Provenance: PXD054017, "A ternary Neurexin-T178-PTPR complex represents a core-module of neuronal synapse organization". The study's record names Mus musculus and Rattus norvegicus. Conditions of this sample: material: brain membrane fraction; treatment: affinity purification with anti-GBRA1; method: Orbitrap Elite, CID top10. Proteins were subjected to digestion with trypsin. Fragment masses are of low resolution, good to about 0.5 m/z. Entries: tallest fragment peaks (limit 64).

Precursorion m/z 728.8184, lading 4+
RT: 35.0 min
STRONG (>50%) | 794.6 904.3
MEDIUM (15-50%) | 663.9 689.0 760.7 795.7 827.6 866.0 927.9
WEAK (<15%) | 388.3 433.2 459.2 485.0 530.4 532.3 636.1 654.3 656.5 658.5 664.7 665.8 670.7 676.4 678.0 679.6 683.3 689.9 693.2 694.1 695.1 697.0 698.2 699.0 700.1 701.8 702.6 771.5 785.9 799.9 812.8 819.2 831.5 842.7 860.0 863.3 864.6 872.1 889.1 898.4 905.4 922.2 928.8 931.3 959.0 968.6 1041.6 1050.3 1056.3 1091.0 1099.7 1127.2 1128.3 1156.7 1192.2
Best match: MADDVTGNDHGDDQDSRDPGVGGAAAAAAR, firm
Elemental formula: C113H178N40O49S
Share of listed intensity explained: 45%
Backbone bonds with an ion: 14 of 29
Order taken from the database: G7-H10, G11-D15, S16-D18, P19-V21, A27-R30
Explained peaks: 388.3 y4 | 459.2 y5 | 530.4 y6 | 658.5 y8 | 968.6 y12 | 663.9 y15^2 | 760.7 y24^3 | 827.6 y26^3 | 904.3 y28^3 | 927.9 y29^3 | 433.2 b4 | 532.3 b5 | 1056.3 b10 | 1099.7 b21^2 | 1156.7 b23^2 | 1192.2 b24^2 | 842.7 b26^3 or y18^2 | 866.0 y27^3 or b27^3